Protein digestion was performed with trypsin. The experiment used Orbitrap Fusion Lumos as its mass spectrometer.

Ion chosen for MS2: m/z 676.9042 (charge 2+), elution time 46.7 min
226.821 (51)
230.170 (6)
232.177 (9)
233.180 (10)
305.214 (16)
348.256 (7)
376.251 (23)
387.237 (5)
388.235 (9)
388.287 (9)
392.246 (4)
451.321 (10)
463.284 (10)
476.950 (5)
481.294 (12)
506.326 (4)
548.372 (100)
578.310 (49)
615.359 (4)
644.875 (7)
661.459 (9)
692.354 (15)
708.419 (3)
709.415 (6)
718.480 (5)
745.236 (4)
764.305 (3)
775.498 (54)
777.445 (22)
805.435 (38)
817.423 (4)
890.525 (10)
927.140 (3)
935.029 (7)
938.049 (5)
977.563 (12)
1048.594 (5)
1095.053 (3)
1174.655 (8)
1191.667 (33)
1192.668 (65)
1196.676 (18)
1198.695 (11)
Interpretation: (+304.21)-ASN(+0.98)GGLPK(+304.21)
Confidence: near certain
Other candidates: n/a
PTMs: a TMTpro tag on the N-terminus, deamidation on N3 and a TMTpro tag on K8
Calculated monoisotopic mass: 1351.7957 Da
Error: -1.3 ppm
Cleavages seen: 7 of 7
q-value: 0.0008
Measured neutral mass: 1351.794 Da
Residues the ladder does not order: none
Interpreted peaks: y2 at 548.372; y5 at 775.498; b3 at 578.310; b6 at 805.435; b1 at 376.251; a6 at 777.445; tag ion at 305.214; b5 at 692.354; y7 at 977.563; b2 at 463.284; y6 at 890.525; y1 at 451.321; y3 at 661.459; a1 at 348.256; y4 at 718.480